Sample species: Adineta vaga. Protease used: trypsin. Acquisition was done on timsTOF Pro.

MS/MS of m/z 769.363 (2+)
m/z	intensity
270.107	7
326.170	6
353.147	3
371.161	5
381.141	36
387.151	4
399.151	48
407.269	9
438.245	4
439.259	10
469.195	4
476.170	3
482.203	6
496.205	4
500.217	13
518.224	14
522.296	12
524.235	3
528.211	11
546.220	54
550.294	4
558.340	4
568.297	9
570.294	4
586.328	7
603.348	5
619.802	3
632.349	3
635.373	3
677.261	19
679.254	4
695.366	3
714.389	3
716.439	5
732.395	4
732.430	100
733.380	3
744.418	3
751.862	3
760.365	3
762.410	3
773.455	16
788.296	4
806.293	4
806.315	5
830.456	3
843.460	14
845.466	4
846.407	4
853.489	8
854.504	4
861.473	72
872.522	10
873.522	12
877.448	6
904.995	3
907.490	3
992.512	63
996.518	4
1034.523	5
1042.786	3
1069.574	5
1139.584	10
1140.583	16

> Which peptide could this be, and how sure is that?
{"[Gln->pyro-Glu]-QASEFMEPLDLFK": 0.99}

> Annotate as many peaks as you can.
407.269 -> y3; 522.296 -> y4; 635.373 -> y5; 732.430 -> y6; 861.473 -> y7; 992.512 -> y8; 1139.584 -> y9; 570.294 -> y9²⁺; 270.107 -> b3; 399.151 -> b4; 546.220 -> b5; 677.261 -> b6; 843.460 -> y7-H2O; 381.141 -> b4-H2O; 528.211 -> b5-H2O; 788.296 -> b7-H2O; 518.224 -> a5; 760.365 -> prec-H2O²⁺; 326.170 -> int PLD; 586.328 -> int PLDLF